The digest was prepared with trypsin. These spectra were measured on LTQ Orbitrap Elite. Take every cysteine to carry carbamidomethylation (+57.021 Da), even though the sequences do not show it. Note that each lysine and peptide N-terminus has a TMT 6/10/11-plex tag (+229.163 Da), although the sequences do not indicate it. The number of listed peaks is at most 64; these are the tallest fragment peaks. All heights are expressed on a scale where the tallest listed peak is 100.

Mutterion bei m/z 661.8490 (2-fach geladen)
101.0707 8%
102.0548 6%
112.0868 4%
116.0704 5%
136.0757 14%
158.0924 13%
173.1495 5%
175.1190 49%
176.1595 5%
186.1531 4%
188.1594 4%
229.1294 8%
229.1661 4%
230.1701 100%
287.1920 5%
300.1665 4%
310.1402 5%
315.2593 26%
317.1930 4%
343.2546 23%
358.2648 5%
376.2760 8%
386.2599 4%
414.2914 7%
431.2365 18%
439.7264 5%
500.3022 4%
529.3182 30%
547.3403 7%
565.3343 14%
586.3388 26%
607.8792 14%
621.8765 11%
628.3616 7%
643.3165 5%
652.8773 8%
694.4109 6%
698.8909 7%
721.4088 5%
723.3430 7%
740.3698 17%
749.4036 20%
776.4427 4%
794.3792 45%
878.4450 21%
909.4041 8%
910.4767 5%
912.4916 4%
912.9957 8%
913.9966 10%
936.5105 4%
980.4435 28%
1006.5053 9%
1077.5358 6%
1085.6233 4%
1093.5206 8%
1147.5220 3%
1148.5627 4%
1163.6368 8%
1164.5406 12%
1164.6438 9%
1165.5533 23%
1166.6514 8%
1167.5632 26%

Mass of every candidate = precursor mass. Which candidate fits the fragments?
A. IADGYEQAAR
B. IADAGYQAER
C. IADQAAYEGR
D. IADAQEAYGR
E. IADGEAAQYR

IADGYEQAAR (A). b and y ions matched: 13 for A, 9 for B, 8 for C, 9 for D and 9 for E.

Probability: 0.99
Peak labels: [(230.1701, "tag ion"), (175.1190, "y1"), (794.3792, "y7"), (529.3182, "b3"), (980.4435, "y9"), (586.3388, "b4"), (315.2593, "a1"), (343.2546, "b1"), (878.4450, "b6"), (749.4036, "b5"), (136.0757, "imm. Y"), (158.0924, "y1-NH3"), (1006.5053, "b7"), (229.1294, "y2-NH3"), (101.0707, "imm. Q"), (909.4041, "y8"), (414.2914, "b2"), (102.0548, "imm. E"), (1077.5358, "b8"), (721.4088, "a5"), (112.0868, "imm. R-NH3"), (317.1930, "y3"), (300.1665, "y3-NH3")]